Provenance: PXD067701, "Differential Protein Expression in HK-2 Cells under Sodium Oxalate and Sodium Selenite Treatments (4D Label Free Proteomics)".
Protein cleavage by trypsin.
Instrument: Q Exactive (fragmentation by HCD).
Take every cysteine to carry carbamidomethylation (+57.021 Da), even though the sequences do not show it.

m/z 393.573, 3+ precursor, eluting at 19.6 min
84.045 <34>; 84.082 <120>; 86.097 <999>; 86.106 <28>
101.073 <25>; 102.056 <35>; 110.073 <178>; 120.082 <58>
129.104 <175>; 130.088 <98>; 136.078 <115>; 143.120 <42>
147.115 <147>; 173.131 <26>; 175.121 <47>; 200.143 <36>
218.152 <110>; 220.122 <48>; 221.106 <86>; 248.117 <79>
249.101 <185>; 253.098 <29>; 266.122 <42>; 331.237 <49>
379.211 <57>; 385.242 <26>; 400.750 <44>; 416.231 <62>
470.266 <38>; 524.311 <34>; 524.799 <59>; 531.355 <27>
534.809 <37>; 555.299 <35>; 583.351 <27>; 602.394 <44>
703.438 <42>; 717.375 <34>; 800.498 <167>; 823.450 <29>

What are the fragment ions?
147.115 is y1 +K; 218.152 is y2 +A; 331.237 is y3 +I; 531.355 is y5 +SL; 602.394 is y6 +A; 703.438 is y7 +T; 800.498 is y8 +P; 400.750 is y8++; 379.211 is b3 +IQH; 129.104 is y1-H2O; 130.088 is y1-NH3; 200.143 is y2-H2O; 524.311 is y10-H2O++; 524.799 is y10-NH3++; 717.375 is b7-H2O; 470.266 is int PTASL; 583.351 is int PTASLI; 84.045 is immonium Q-NH3; 84.082 is immonium K-NH3; 86.097 is immonium L/I; 101.073 is immonium Q; 110.073 is immonium H

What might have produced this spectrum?
IQHPTASLIAK 99%

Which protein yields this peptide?
T-complex protein 1 subunit zeta (CCT6A, P40227), residues 69 to 79; it is shared, with other genes numbering 1.